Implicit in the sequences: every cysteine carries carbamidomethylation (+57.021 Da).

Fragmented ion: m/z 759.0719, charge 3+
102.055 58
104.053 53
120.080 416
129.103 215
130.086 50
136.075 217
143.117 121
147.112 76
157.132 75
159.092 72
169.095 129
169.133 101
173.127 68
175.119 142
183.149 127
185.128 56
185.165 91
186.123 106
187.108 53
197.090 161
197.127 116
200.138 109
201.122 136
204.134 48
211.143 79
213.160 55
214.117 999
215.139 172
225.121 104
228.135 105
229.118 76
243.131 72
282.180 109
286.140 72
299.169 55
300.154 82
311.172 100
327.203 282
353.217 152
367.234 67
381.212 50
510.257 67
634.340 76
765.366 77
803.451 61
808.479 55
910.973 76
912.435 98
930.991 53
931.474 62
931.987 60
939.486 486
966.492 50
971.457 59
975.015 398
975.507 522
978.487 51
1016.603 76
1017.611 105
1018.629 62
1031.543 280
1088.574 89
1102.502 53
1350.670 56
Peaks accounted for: 175.119 (y1 +R), 634.340 (y5), 765.366 (y6 +M), 912.435 (y7 +F), 1350.670 (y11), 910.973 (y15^2+), 939.486 (y16^2+ +G), 975.015 (y17^2+ +A), 1031.543 (y18^2+ +L), 1088.574 (y19^2+ +N), 214.117 (b2 +VN), 327.203 (b3 +L), 930.991 (y16-17^2+), 966.492 (y17-17^2+), 197.090 (b2-17), 381.212 (b4-17), 186.123 (a2), 157.132 (LA-28 internal), 173.127 (SI-28 internal), 183.149 (PL-28 internal), 185.128 (LA internal), 185.165 (IV-28 internal), 200.138 (NL-28 internal), 201.122 (SI internal), 211.143 (PL internal), 213.160 (IV internal), 215.139 (LE-28 internal), 225.121 (LE-18 internal), 228.135 (NL internal), 229.118 (EV internal), 243.131 (LE internal), 299.169 (NLA internal), 102.055 (Imm-E), 104.053 (Imm-M), 120.080 (Imm-F)
Assignment: VNLAGTNVRPLEVFMCSIVR
Probability: 99%
Theoretical neutral mass: 2274.1977 Da
Mass error: -1.7 ppm
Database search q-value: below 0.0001
From protein: small monomeric GTPase (At3g62560, A0A384KBH8)
Residues: 158-177
Taxon: Arabidopsis thaliana
Neutral mass: 2274.194 Da
Order taken from the database: T6-R9, P10-V13, C16-V19

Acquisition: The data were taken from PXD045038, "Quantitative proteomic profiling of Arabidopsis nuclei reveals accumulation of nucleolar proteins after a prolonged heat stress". Sampled organism(s): Arabidopsis thaliana. The study asks how heat stress changes the nuclear proteome of Arabidopsis seedlings. Nuclei were isolated from 15-day-old Col-0 seedlings at 22 °C, after 37 °C for 4 h or 24 h, and after 24 h recovery at 22 °C, with three biological replicates each, and analysed by label-free quantification. The sample: strain: Col-0; material: seedling nuclei; time: 15-day-old seedlings; medium: MS medium with 1% sucrose; extract: nuclear protein extract. Peptides were generated by digestion with trypsin. What were the spectra measured on? Q Exactive Plus.